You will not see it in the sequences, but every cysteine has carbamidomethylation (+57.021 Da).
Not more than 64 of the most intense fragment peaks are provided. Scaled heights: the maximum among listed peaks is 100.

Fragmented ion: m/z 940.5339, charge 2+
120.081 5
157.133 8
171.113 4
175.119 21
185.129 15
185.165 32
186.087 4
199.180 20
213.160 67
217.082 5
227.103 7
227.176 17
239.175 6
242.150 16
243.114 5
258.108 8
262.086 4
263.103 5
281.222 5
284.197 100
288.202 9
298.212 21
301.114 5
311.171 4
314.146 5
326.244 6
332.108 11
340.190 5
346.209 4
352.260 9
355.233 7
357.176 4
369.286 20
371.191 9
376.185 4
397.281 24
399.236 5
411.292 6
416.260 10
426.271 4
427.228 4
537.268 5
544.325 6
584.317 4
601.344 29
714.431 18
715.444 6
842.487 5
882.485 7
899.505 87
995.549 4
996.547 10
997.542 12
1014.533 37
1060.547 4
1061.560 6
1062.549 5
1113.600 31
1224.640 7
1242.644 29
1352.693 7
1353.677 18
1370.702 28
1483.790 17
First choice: LVALLQEVDGQLGQQIR 99%
Mods: none
Calculated mass: 1879.0527 Da
Mass error: +0.3 ppm
Share of listed intensity explained: 84%
Bonds covered: 15 of 16
Observed mass: 1879.053 Da
Interpreted peaks:
b3 284.197
y8 899.505
b2 213.160
y9 1014.533
a2 185.165
y10 1113.600
y5 601.344
y11 1242.644
y12 1370.702
b4 397.281
y1 175.119
ALL internal 298.212
LL-CO internal 199.180
a4 369.286
y6 714.431
y12-NH3 1353.677
LL internal 227.176
y13 1483.790
LQ internal 242.150
AL internal 185.129
y3 416.260
LQE internal 371.191
y2 288.202
QE internal 258.108
AL-CO internal 157.133
LLQ internal 355.233
y12-H2O 1352.693
y8-NH3 882.485
y11-H2O 1224.640
y4 544.325
y7 842.487
y3-NH3 399.236
DGQ internal 301.114
GQQ internal 314.146
QLGQ internal 427.228
QEV internal 357.176
VA internal 171.113
ALLQ internal 426.271
y5-NH3 584.317
GQ internal 186.087

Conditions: Experimental condition: run type: standard. Spectra were acquired by HCD fragmentation. No biological sample was used; the peptides were synthesised.